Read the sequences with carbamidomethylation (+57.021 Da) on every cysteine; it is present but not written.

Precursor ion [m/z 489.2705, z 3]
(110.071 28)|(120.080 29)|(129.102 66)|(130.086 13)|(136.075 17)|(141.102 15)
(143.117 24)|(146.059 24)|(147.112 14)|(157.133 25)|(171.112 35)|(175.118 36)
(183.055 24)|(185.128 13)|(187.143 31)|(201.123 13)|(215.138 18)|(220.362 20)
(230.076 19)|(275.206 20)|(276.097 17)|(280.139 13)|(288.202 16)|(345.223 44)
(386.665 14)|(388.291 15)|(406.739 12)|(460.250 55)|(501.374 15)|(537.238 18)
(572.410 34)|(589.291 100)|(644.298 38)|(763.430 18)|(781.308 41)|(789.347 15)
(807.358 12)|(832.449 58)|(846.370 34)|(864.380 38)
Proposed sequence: AAHAN(deam)AEDLALIKK
Estimated confidence: probable
Molecular formula: C64H108N18O21
Explained intensity: 26%
Bonds covered: 8 of 13
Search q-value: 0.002
Order not fixed by the main ion series: A1-H3, A4-A6, E7-D8
Fragment matches: 147.112 = y1; 275.206 = y2; 388.291 = y3; 501.374 = y4; 572.410 = y5; 280.139 = b3; 537.238 = b6; 781.308 = b8; 129.102 = y1-H2O; 130.086 = y1-NH3; 110.071 = imm(H)

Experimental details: The sample: organism: Homo sapiens; material: ancient dental calculus; protein fraction: insoluble (GuHCl). The sample was digested using trypsin.